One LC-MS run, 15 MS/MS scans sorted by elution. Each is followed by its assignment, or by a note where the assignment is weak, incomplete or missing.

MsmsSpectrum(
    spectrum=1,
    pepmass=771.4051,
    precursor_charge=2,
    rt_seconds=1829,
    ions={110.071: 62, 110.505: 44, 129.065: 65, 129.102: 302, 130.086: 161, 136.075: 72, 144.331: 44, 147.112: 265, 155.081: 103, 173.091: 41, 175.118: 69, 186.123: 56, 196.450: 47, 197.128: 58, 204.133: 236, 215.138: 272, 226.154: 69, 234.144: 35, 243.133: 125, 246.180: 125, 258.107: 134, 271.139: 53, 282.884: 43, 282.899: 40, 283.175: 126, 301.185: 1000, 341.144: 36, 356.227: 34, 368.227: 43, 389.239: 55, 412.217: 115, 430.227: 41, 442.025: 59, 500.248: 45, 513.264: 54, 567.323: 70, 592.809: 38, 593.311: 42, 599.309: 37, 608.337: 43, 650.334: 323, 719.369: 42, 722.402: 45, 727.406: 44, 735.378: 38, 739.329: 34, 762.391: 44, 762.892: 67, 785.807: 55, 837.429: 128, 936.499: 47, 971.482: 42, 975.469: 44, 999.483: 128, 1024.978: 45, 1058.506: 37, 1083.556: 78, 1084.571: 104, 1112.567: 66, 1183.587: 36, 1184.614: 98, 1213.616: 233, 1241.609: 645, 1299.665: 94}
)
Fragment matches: y1 = 147.112 | y2 = 204.133 | y3 = 301.185 | y4 = 430.227 | y9 = 975.469 | y12 = 1299.665 | y12^2 = 650.334 | b2 = 243.133 | b5 = 567.323 | b10 = 1112.567 | b11 = 1241.609 | y1-H2O = 129.102 | y1-NH3 = 130.086 | y2-H2O = 186.123 | y3-H2O = 283.175 | y4-H2O = 412.217 | y11-H2O^2 = 592.809 | a2 = 215.138 | a10 = 1084.571 | a11 = 1213.616 | precursor-H2O^2 = 762.391 | internal PG = 155.081 | Y immonium = 136.075 | y11-H2O^2 isotope = 593.311 | precursor-H2O^2 isotope = 762.892
Peptide: LEPARPTPSYEPGK
Assignment confidence: 0.90

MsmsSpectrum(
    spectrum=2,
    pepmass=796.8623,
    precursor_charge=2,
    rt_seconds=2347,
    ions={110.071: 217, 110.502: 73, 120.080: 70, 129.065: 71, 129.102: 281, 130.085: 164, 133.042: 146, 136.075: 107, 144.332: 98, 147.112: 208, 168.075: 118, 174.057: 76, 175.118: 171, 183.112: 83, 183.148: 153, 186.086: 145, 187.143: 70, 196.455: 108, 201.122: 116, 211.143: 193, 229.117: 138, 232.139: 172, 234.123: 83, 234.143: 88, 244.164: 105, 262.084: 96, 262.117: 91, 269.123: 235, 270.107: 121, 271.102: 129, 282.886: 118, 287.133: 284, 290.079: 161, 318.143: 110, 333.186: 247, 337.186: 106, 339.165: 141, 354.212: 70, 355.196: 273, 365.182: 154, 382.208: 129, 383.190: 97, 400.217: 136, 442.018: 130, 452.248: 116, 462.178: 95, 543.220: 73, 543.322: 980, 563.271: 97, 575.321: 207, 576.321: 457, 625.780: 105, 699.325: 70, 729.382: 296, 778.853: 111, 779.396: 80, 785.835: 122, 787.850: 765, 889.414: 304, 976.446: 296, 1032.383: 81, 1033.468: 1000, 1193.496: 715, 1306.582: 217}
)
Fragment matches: y1 = 175.118 | y2 = 232.139 | y3 = 333.186 | y5 = 543.322 | y7 = 729.382 | y8 = 889.414 | y9 = 976.446 | y10 = 1033.468 | y11 = 1193.496 | y12 = 1306.582 | b2 = 186.086 | b3 = 287.133 | b4 = 400.217 | b2-H2O = 168.075 | b3-H2O = 269.123 | b3-NH3 = 270.107 | b4-H2O = 382.208 | b4-NH3 = 383.190 | b5-NH3 = 543.220 | b10-H2O = 1032.383 | precursor-H2O^2 = 787.850 | internal PI-CO = 183.148 | internal PI = 211.143 | C(cam) immonium = 133.042
Peptide: QGTLC[+57.0215]GSC[+57.0215]GEPITGR
Assignment confidence: 0.99

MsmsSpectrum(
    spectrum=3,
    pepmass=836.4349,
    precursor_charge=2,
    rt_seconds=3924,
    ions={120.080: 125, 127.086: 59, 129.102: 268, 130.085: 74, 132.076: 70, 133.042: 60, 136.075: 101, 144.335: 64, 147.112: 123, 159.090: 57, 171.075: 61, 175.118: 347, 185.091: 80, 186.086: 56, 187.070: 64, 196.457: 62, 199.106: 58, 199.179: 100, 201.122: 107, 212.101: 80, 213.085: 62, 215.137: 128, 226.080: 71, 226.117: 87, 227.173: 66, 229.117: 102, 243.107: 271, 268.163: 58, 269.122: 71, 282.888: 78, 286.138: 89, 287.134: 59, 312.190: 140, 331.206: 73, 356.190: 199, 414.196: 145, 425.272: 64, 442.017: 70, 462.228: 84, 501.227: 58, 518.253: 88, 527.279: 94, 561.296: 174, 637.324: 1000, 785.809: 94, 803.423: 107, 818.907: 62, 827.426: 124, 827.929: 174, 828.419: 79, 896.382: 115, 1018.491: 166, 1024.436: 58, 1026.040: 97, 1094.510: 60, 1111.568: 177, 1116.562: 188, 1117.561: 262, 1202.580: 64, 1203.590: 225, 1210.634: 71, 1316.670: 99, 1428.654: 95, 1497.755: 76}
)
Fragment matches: y1 = 175.118 | y4 = 462.228 | y5 = 561.296 | y7 = 803.423 | y11^2 = 637.324 | b2 = 227.173 | b10 = 1111.568 | b11 = 1210.634 | b14 = 1497.755 | y2-NH3 = 287.134 | y13-NH3 = 1428.654 | a2 = 199.179 | precursor-H2O^2 = 827.426 | internal LGD = 286.138 | precursor-H2O^2 isotope = 827.929
Peptide: ILGDGQRELEVGTER
Assignment confidence: 0.90

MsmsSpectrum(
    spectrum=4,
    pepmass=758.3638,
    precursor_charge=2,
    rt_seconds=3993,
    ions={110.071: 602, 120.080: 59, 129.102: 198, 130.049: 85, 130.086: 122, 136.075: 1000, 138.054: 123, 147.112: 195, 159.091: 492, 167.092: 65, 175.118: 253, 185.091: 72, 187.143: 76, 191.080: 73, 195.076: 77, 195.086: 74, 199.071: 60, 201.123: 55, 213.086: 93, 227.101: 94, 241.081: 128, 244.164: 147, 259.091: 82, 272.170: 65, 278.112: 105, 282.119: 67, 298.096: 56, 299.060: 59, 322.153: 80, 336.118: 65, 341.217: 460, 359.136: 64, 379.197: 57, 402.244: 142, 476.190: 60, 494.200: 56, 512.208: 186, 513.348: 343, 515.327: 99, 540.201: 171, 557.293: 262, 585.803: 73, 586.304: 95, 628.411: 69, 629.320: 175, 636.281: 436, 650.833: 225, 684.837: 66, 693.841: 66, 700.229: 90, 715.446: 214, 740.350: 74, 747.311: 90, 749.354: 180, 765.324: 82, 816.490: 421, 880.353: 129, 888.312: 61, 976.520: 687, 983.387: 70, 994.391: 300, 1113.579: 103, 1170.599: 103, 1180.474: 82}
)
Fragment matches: y1 = 175.118 | y3 = 402.244 | y4 = 515.327 | y5 = 628.411 | y6 = 715.446 | y7 = 816.490 | y8 = 976.520 | y9 = 1113.579 | y9^2 = 557.293 | y10 = 1170.599 | y10^2 = 585.803 | y11^2 = 629.320 | y12^2 = 693.841 | b1 = 130.049 | b2 = 259.091 | b5 = 540.201 | b6 = 700.229 | b8 = 888.312 | y12-H2O^2 = 684.837 | b2-H2O = 241.081 | b9-H2O = 983.387 | a5 = 512.208 | precursor-H2O^2 = 749.354 | internal SGH = 282.119 | internal IIN = 341.217 | H immonium = 110.071 | y10^2 isotope = 586.304
Peptide: [+42.0106]-SESGHC[+57.0215]TSIINLR
Assignment confidence: 0.99
Likely also present: GDYWNDEPC[+57.0215]TMK (2+, m/z 758.30): y1 = 147.112 | b3 = 336.118 | y3 = 379.197 | y5 = 636.281 | y6 = 765.324 | y7 = 880.353 | y8 = 994.391 | y9 = 1180.474

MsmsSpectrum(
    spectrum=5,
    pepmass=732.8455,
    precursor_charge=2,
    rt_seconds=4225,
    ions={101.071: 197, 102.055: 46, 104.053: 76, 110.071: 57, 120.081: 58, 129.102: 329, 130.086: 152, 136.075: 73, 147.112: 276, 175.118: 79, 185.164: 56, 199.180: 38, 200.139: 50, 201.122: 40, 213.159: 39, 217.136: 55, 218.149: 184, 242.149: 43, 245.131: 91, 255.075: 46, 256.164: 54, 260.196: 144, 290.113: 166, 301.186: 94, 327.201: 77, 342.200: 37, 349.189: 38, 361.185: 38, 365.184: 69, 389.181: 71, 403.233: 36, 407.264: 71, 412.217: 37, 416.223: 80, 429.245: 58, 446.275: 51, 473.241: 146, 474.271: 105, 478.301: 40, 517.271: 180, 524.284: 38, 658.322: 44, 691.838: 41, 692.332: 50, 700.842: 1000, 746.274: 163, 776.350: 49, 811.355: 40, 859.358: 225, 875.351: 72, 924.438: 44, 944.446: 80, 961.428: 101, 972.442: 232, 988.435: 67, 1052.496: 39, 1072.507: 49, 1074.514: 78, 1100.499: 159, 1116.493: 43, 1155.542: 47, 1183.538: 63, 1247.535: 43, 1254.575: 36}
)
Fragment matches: y1 = 147.112 | y2 = 218.149 | y3 = 365.184 | y9^2 = 524.284 | b6 = 746.274 | b7 = 859.358 | b8 = 972.442 | b9 = 1100.499 | b10 = 1247.535 | y1-H2O = 129.102 | y1-NH3 = 130.086 | y2-H2O = 200.139 | y2-NH3 = 201.122 | y3-CH4SO = 301.186 | y4-CH4SO = 429.245 | b10-CH4SO = 1183.538 | b11-CH4SO = 1254.575 | a8 = 944.446 | a9 = 1072.507 | precursor-CH4SO^2 = 700.842 | internal DLI = 342.200 | internal IQM[+15.9949] = 389.181 | Q immonium = 101.071 | E immonium = 102.055 | M immonium = 104.053
Peptide: [+42.0106]-MEDRGDLIQM[+15.9949]AK
Assignment confidence: 0.99

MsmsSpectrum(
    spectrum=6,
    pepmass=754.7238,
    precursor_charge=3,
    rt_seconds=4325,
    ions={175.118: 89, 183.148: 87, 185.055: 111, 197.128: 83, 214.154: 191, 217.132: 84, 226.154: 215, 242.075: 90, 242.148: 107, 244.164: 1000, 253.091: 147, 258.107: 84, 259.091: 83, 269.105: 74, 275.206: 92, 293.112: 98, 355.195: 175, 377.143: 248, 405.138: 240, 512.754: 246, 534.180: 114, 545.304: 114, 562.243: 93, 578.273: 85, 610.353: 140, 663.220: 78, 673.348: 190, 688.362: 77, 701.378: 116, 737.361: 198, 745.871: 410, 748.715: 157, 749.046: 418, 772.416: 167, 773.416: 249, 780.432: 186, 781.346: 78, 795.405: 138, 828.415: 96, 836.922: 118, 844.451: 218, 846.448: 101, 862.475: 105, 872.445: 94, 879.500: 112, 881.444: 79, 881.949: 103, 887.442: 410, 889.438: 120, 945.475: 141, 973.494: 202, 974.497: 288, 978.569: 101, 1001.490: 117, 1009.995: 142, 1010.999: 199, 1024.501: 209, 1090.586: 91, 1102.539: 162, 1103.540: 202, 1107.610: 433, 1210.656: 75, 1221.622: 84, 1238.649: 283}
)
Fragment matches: y2 = 244.164 | y6 = 673.348 | y7 = 772.416 | y8 = 887.442 | y9 = 1024.501 | y9^2 = 512.754 | y10^2 = 578.273 | y18^2 = 1010.999 | b2 = 242.148 | b7 = 780.432 | b8 = 879.500 | b9 = 978.569 | b10 = 1107.610 | b11 = 1238.649 | b12^2 = 688.362 | b13^2 = 745.871 | b14^2 = 795.405 | b16^2 = 881.444 | b17^2 = 945.475 | b18^2 = 1009.995 | y2-H2O = 226.154 | y3-H2O = 355.195 | b8-NH3 = 862.475 | b10-NH3 = 1090.586 | b10-H2O^2 = 545.304 | b11-NH3 = 1221.622 | b13-NH3^2 = 737.361 | b15-H2O^2 = 836.922 | b16-H2O^2 = 872.445 | b18-NH3^2 = 1001.490 | a2 = 214.154 | a11 = 1210.656 | precursor-H2O^3 = 748.715 | precursor-NH3^3 = 749.046 | internal HD = 253.091 | internal QE = 258.107 | internal MH = 269.105 | b16^2 isotope = 881.949
Peptide: QLVARPDVVEMHDVTAQEPK
Assignment confidence: 0.99

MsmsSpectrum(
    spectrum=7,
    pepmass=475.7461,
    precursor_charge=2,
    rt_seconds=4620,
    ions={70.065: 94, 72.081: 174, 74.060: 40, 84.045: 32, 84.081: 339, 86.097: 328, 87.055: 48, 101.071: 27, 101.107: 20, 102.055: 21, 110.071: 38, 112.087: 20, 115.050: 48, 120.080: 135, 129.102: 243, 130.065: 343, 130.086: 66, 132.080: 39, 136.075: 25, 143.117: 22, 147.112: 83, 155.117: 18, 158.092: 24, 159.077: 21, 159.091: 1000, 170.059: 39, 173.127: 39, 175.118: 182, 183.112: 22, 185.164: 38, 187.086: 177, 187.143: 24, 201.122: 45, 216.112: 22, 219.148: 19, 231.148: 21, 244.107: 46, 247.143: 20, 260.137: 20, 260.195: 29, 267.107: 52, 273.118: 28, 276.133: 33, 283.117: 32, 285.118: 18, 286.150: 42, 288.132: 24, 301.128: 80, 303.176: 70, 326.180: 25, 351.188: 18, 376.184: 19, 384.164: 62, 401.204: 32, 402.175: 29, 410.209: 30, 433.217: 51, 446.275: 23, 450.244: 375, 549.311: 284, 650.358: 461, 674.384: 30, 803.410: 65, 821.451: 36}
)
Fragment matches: y1 = 175.118 | y2 = 303.176 | y3 = 450.244 | y4 = 549.311 | y5 = 650.358 | b2 = 115.050 | b3 = 301.128 | b4 = 402.175 | y1-NH3 = 158.092 | y2-NH3 = 286.150 | y3-NH3 = 433.217 | y6-NH3^2 = 410.209 | b3-H2O = 283.117 | b4-H2O = 384.164 | a2 = 87.055 | internal TV-CO = 173.127 | internal TV-H2O = 183.112 | internal TV = 201.122 | internal GW-CO = 216.112 | internal VF-CO = 219.148 | internal GW = 244.107 | internal VF = 247.143 | internal WT-CO = 260.137 | internal FQ = 276.133 | internal WT = 288.132 | V immonium = 72.081 | T immonium = 74.060 | Q-NH3 immonium = 84.045 | Q immonium = 101.071 | R-NH3 immonium = 112.087 | F immonium = 120.080 | W immonium = 159.091
Peptide: GGWTVFQR
Assignment confidence: 0.99

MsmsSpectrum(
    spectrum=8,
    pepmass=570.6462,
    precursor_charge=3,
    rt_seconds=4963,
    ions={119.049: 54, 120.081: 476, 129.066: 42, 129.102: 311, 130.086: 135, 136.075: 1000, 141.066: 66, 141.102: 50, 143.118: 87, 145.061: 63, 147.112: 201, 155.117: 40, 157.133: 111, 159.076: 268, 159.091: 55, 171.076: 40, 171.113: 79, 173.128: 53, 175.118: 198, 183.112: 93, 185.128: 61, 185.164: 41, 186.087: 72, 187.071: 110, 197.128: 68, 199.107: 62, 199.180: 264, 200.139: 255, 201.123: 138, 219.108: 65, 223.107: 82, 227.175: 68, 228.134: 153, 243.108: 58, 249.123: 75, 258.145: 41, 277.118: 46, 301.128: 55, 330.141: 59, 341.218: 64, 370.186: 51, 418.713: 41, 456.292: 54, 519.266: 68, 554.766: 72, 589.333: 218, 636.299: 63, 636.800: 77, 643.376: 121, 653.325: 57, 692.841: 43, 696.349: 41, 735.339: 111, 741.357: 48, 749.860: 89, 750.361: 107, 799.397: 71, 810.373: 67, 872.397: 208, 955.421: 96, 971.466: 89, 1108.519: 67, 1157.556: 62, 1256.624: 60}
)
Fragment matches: y1 = 147.112 | y5 = 589.333 | y10 = 1157.556 | y11 = 1256.624 | b2 = 227.175 | b3 = 341.218 | y1-H2O = 129.102 | y1-NH3 = 130.086 | a2 = 199.180 | F immonium = 120.081
Peptide: IINIVDTNTHPPTFK
Assignment confidence: 0.90

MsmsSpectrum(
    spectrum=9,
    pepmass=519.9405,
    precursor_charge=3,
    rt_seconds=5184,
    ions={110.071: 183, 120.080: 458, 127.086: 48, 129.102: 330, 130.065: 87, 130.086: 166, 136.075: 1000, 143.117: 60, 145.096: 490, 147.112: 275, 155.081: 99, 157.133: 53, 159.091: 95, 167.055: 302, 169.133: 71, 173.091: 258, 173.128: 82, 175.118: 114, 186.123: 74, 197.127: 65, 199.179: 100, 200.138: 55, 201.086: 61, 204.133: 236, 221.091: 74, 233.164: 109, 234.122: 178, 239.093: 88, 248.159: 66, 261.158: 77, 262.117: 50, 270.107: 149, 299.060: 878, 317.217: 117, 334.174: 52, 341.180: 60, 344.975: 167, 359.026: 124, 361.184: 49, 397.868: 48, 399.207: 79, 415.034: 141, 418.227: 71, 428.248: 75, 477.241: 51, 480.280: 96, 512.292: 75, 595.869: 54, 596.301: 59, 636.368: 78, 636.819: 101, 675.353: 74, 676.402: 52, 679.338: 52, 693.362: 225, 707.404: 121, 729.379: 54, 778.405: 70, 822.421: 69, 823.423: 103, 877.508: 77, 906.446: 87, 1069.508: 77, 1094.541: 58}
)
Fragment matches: y1 = 147.112 | y2 = 204.133 | y3 = 317.217 | y4 = 480.280 | y11^2 = 636.819 | y12^2 = 693.362 | b2 = 173.091 | y1-H2O = 129.102 | y1-NH3 = 130.086 | y2-H2O = 186.123 | b2-H2O = 155.081 | a2 = 145.096 | internal YLG = 334.174 | Y immonium = 136.075
Peptide: TALGREYGMVYLGK
Assignment confidence: 0.90

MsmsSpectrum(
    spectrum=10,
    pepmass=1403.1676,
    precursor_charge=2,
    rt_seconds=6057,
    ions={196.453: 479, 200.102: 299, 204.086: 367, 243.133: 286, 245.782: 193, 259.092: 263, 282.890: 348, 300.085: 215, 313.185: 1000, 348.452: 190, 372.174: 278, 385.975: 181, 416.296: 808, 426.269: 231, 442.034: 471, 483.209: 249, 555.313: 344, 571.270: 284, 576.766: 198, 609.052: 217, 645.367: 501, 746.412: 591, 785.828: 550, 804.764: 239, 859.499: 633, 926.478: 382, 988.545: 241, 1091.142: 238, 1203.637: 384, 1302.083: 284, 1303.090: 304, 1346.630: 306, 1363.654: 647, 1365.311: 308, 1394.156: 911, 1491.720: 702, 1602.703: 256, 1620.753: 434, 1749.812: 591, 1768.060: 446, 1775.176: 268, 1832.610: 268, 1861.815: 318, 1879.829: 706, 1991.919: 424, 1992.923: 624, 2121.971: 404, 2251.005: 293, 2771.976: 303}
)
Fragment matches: y3 = 416.296 | y5 = 645.367 | y6 = 746.412 | y7 = 859.499 | y8 = 988.545 | y10 = 1203.637 | y11 = 1363.654 | y12 = 1491.720 | y13 = 1620.753 | y14 = 1749.812 | y16 = 1991.919 | b3 = 313.185 | b4 = 426.269 | b5 = 555.313 | b8 = 926.478 | y11-NH3 = 1346.630 | y15-NH3 = 1861.815 | y21-NH3^2 = 1302.083 | precursor-NH3^2 = 1394.156 | internal AQ = 200.102 | internal LE = 243.133 | internal EE = 259.092 | internal LEE = 372.174 | y16 isotope = 1992.923
Peptide: IAQLEEELEEEQC[+57.0215]NTELTNDRLK selected as M+1
Assignment confidence: 0.90

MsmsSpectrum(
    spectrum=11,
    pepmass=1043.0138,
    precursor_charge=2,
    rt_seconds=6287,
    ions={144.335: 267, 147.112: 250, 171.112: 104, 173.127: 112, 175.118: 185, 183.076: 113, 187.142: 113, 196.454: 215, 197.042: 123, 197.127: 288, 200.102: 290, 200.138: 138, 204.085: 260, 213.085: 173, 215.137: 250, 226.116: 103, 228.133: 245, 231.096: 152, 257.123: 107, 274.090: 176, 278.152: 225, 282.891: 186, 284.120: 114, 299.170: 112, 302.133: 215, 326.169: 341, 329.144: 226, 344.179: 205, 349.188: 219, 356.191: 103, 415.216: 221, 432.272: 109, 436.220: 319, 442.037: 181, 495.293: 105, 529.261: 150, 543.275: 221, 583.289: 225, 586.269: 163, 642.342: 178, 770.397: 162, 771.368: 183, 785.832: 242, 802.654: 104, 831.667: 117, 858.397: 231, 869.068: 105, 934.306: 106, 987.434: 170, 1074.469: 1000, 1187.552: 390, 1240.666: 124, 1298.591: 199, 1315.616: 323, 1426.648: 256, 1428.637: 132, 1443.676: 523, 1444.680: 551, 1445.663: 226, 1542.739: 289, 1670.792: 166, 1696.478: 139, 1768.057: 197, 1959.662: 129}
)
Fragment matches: y1 = 147.112 | y2 = 278.152 | y3 = 349.188 | y4 = 436.220 | y5 = 583.289 | y7 = 771.368 | y8 = 858.397 | y9 = 987.434 | y10 = 1074.469 | y11 = 1187.552 | y12 = 1315.616 | y13 = 1443.676 | y14 = 1542.739 | y15 = 1670.792 | b2 = 215.137 | b3 = 344.179 | b4 = 415.216 | b5 = 543.275 | b6 = 642.342 | b7 = 770.397 | y12-NH3 = 1298.591 | y13-NH3 = 1426.648 | b2-H2O = 197.127 | b3-H2O = 326.169 | a2 = 187.142 | internal AQ = 200.102 | internal QV-CO = 200.138 | internal TE-H2O = 213.085 | internal QV = 228.133 | internal TE = 231.096 | internal QQ = 257.123 | internal TEA-H2O = 284.120 | internal AQV = 299.170 | internal TEA = 302.133 | internal EAQ = 329.144 | internal QVQ = 356.191 | y13 isotope = 1444.680
Peptide: LTEAQVQQISESSTFSAMK
Assignment confidence: 0.99

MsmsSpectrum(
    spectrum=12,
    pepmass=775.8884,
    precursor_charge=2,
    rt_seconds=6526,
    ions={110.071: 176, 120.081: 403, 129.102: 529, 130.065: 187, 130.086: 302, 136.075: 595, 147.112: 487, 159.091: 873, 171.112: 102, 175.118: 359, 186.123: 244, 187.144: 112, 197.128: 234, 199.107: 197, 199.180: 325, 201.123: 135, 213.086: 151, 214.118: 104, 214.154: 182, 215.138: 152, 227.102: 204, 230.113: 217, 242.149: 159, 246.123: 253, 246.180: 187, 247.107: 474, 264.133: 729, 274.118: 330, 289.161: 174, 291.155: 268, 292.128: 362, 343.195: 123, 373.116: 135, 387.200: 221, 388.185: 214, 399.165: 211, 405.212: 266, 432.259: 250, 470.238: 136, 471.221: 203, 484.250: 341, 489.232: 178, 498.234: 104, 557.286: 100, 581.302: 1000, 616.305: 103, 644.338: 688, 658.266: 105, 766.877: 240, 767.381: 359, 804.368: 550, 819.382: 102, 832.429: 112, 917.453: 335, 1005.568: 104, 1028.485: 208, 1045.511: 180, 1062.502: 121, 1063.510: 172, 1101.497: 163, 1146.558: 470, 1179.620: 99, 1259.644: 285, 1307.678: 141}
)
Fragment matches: y1 = 147.112 | y2 = 246.180 | y3 = 432.259 | y5 = 644.338 | y6 = 804.368 | y7 = 917.453 | y8 = 1045.511 | y9 = 1146.558 | y10 = 1259.644 | b2 = 292.128 | b3 = 405.212 | y1-H2O = 129.102 | y1-NH3 = 130.086 | y8-NH3 = 1028.485 | b2-H2O = 274.118 | b3-H2O = 387.200 | b3-NH3 = 388.185 | b4-NH3 = 489.232 | b5-H2O = 616.305 | b9-H2O = 1101.497 | a2 = 264.133 | precursor-H2O^2 = 766.877 | internal LT-CO = 187.144 | internal LT-H2O = 197.128 | internal PD = 213.086 | internal QI-CO = 214.154 | internal LT = 215.138 | internal TQ = 230.113 | internal QI = 242.149 | internal LTQ = 343.195 | internal C[+57.0215]PD = 373.116 | internal PDW = 399.165 | internal PDWV = 498.234 | Y immonium = 136.075 | W immonium = 159.091 | precursor-H2O^2 isotope = 767.381
Peptide: QYLTQIC[+57.0215]PDWVK
Assignment confidence: 0.99

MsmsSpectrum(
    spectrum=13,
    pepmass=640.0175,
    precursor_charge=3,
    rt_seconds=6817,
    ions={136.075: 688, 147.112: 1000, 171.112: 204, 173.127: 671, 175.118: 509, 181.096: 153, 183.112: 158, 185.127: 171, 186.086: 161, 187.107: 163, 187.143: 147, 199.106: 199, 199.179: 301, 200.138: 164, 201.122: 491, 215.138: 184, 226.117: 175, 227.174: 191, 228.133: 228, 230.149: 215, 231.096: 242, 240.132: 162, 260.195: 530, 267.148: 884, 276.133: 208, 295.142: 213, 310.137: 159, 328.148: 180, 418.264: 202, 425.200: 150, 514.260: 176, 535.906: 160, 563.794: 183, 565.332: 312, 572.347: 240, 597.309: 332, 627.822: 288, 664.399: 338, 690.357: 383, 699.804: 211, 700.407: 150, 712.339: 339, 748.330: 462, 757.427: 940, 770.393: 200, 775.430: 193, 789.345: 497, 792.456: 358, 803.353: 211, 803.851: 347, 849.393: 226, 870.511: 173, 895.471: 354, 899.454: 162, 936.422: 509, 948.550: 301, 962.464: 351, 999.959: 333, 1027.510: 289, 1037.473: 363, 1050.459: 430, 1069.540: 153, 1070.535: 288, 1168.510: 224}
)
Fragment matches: y1 = 147.112 | y2 = 260.195 | y4 = 418.264 | y5 = 565.332 | y6 = 664.399 | y7 = 792.456 | y9 = 948.550 | y17^2 = 895.471 | b8 = 899.454 | b10 = 1027.510 | b10^2 = 514.260 | b11^2 = 563.794 | b12^2 = 627.822 | y4-NH3^2 = 201.122 | y7-NH3 = 775.430 | b2-H2O = 226.117 | internal AGV = 228.133
Peptide: KDADREIAAGVQVFSALK
Assignment confidence: 0.99
Likely also present: FFQPTEMTSHDFFQR (3+, m/z 639.96): y1 = 175.118 | b2 = 295.142 | y4 = 597.309 | y5 = 712.339 | y6 = 849.393 | y7 = 936.422 | y8 = 1037.473 | y9 = 1168.510

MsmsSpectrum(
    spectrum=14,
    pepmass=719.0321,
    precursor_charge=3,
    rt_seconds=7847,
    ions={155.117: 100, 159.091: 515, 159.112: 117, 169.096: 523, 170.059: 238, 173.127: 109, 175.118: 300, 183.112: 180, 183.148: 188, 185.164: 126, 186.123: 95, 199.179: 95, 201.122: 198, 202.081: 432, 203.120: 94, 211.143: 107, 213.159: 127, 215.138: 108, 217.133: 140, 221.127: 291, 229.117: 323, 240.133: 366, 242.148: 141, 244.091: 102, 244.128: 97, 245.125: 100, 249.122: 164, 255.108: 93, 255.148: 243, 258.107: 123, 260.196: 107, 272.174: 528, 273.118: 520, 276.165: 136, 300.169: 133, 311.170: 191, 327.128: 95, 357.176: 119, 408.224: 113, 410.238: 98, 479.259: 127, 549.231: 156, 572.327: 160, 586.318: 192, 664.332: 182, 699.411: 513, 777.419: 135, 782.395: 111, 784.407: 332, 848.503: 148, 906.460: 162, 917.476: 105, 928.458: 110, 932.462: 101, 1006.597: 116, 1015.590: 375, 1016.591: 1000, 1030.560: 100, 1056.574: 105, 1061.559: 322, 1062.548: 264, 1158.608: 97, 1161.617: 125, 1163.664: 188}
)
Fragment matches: y3^2 = 159.112 | y6 = 664.332 | y7 = 777.419 | y8 = 906.460 | y10 = 1062.548 | y11 = 1161.617 | y18^2 = 928.458 | b2 = 300.169 | a2 = 272.174 | W immonium = 159.091
Peptide: WLADQGHSVVGVEISEMAVK
Assignment confidence: 0.90

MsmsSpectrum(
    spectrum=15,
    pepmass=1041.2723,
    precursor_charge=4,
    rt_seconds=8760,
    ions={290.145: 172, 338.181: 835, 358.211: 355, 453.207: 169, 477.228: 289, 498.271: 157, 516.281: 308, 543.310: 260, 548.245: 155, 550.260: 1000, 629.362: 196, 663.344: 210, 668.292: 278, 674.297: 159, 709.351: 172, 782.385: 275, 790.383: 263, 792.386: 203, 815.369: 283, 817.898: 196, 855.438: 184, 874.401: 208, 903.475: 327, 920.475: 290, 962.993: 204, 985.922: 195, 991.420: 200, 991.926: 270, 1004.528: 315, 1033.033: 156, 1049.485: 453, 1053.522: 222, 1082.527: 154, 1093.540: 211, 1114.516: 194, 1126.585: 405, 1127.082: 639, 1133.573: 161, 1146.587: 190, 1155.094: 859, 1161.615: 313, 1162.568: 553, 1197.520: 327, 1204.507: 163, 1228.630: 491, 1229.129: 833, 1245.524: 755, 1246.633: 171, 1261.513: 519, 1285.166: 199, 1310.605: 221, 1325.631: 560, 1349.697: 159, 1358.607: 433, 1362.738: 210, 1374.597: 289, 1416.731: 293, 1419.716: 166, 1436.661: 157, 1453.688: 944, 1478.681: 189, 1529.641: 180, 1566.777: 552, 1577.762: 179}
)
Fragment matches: y4 = 477.228 | y19^2 = 1126.585 | y20^2 = 1155.094 | y21^2 = 1228.630 | y22^2 = 1285.166 | y23^2 = 1349.697 | b6 = 709.351 | b10 = 1093.540 | y16-NH3^2 = 962.993 | y20-NH3^2 = 1146.587 | y19^2 isotope = 1127.082 | y21^2 isotope = 1229.129
Peptide: LFYGDLGPMVNQEELFGPVNLEQLRFPTTEHITNDK
Assignment confidence: 0.60

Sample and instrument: The biological material was derived from Sparus aurata. Conditions of this sample: material: skin mucus; treatment: hypoxia. Enzyme: trypsin. Instrument | Q Exactive.